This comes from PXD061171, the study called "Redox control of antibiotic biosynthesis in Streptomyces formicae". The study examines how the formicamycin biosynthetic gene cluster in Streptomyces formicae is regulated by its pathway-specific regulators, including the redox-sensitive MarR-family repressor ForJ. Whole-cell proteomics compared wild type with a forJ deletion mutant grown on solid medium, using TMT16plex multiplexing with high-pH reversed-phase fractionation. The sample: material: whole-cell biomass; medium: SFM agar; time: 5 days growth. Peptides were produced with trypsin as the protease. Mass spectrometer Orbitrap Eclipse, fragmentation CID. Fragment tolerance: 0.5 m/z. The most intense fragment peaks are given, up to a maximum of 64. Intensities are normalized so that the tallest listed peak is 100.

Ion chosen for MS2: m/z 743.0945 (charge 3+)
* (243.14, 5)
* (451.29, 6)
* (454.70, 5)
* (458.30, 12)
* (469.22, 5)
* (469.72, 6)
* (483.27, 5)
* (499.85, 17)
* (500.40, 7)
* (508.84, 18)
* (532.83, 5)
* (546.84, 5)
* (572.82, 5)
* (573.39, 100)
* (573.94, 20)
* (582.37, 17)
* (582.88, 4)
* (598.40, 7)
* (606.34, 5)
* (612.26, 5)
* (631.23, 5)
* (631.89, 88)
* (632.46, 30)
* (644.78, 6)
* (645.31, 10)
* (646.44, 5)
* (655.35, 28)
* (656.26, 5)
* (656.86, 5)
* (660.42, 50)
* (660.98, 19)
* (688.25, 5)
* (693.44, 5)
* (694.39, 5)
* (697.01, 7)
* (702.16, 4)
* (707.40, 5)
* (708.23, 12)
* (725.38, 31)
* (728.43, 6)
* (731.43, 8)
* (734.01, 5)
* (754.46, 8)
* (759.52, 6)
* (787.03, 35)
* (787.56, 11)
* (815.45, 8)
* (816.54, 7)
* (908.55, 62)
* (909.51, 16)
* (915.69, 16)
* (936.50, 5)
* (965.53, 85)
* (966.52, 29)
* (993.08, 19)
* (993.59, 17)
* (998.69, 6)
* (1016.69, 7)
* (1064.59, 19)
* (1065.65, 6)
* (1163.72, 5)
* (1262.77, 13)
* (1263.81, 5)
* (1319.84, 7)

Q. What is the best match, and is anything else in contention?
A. (tmtpro)-EVLLGVTFVGPGVGELIHS (0.99)

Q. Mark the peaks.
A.
243.14 → y2
451.29 → y4-H2O
454.70 → y9^2
458.30 → b6^2
469.22 → y4
483.27 → y10^2
508.84 → b7^2
532.83 → y11^2
582.37 → b8^2
598.40 → y5
606.34 → y12^2
631.89 → b9^2
646.44 → b3
655.35 → y6
656.26 → y6 13C
656.86 → y13^2
660.42 → b10^2
728.43 → b12-H2O^2
731.43 → a4
754.46 → y7
759.52 → b4
787.03 → b13^2
815.45 → b14^2
816.54 → b5
908.55 → y9
909.51 → y9 13C
915.69 → b6
936.50 → b16^2
965.53 → y10
966.52 → y10 13C
993.08 → b17^2
998.69 → b7-H2O
1016.69 → b7
1064.59 → y11
1065.65 → y11 13C
1163.72 → b8
1262.77 → b9
1263.81 → b9 13C
1319.84 → b10